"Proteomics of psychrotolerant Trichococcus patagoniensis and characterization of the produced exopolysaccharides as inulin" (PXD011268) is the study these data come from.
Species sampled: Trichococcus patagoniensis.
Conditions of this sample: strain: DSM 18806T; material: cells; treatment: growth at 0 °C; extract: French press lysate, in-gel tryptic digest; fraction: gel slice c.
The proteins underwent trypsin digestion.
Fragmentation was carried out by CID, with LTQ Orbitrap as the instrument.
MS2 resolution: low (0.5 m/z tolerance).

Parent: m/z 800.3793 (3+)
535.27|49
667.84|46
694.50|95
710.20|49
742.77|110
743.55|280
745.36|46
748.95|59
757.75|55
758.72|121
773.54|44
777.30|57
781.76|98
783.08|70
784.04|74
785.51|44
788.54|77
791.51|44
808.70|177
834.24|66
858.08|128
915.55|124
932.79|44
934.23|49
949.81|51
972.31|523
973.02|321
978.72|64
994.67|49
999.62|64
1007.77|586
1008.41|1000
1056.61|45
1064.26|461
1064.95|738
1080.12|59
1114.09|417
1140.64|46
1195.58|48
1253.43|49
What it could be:
#1 ATVIANDVVEFTDEDYNRGDR [0.90]
Modifications: none | Molecular formula: C101H155N29O39 | Precursor mass error: +5.2 ppm | Share of listed intensity explained: 51% | Backbone bonds with an ion: 9 of 20 | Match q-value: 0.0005 | Protein: Ferrous iron transport protein B (C8U37_10876, A0A2T5IL21) | Residues: 205-225 | Observed mass: 2398.116 Da
Assignments: 694.50 y11^2 | 758.72 y12^2 +E | 808.70 y13^2 +V | 858.08 y14^2 +V | 915.55 y15^2 +D | 972.31 y16^2 +N | 1008.41 y17^2 +A | 1064.95 y18^2 +I | 1114.09 y19^2 +V